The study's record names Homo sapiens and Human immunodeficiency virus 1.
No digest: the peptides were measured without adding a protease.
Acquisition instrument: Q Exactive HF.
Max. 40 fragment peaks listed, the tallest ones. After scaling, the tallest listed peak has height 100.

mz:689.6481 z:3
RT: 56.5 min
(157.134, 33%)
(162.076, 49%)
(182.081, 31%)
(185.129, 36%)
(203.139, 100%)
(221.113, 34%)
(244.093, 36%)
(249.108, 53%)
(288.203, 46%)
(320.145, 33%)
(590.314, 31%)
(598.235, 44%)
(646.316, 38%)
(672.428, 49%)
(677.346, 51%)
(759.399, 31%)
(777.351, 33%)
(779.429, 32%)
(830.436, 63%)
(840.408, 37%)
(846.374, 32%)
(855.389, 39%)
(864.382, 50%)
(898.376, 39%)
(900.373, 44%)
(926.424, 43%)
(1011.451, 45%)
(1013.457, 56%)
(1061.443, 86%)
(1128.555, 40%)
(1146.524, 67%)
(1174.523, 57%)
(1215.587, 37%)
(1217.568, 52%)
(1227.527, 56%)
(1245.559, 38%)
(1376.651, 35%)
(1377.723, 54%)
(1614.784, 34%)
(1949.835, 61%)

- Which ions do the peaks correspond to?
  244.093 → b2
590.314 → y5
677.346 → y6
777.351 → b6
840.408 → y7
846.374 → b7-H2O
864.382 → b7
1011.451 → b8
1227.527 → b10
1949.835 → b16

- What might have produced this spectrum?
  DQRTEFSFTDYSTKENV
Estimated confidence: 99%
Next best: none close

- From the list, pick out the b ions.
  b2, b6, b7, b8, b10 and b16.